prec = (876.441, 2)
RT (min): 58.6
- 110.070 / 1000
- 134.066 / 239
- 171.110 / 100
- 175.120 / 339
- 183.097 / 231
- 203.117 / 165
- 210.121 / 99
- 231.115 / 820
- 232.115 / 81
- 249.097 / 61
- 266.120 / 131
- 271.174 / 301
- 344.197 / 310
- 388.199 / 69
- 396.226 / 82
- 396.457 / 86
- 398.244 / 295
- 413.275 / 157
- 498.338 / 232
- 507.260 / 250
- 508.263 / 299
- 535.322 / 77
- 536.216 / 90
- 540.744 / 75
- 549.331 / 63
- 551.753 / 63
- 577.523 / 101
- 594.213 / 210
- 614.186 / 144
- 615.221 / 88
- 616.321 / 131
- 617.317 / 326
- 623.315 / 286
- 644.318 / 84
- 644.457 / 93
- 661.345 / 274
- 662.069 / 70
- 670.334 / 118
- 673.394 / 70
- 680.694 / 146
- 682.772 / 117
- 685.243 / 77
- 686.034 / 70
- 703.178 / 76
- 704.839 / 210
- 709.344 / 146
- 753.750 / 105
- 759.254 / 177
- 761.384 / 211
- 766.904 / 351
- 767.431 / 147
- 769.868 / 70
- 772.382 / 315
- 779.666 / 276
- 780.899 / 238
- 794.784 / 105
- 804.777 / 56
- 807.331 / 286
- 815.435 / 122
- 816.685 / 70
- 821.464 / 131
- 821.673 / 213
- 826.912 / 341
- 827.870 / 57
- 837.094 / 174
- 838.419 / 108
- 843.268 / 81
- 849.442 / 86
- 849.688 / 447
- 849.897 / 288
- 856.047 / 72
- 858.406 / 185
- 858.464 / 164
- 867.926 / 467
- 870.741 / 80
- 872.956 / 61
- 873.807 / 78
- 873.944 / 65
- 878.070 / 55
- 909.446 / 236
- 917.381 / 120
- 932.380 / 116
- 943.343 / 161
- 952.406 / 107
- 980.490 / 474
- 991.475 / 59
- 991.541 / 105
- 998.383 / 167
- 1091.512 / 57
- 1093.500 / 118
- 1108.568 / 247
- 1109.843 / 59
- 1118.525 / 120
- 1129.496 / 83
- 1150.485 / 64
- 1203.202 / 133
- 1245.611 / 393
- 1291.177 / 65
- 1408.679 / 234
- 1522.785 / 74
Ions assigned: y1 +R at 175.120 | y7 at 673.394 | y10 +GCF at 980.490 | y11 +Q at 1108.568 | y12 +H at 1245.611 | y12²⁺ at 623.315 | y13 +Y at 1408.679 | y13²⁺ at 704.839 | y14²⁺ +L at 761.384 | y15²⁺ +M at 826.912 | b2 +VM at 231.115 | b3 +L at 344.197 | b4 +Y at 507.260 | b5 +H at 644.318 | b6 +Q at 772.382 | y2-NH3 at 271.174 | y11-NH3 at 1091.512 | a2 at 203.117 | a5 at 616.321 | prec-NH3²⁺ at 867.926 | immonium H at 110.070
Peptide call: VMLYHQGCFAGGTVLR
Certainty: 99%
Chemical formula: C78H122N22O20S2; Calculated monoisotopic mass: 1750.8647 Da; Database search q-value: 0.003; Residues whose order the peaks leave open: G7-F9, A10-L15

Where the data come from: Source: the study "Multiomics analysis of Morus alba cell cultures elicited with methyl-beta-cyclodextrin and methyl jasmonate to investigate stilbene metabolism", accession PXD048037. Sample organism: Morus alba. The protein sample was treated with trypsin for digestion. The instrument was 6550 iFunnel Q-TOF LC/MS, and the fragmentation method was CID.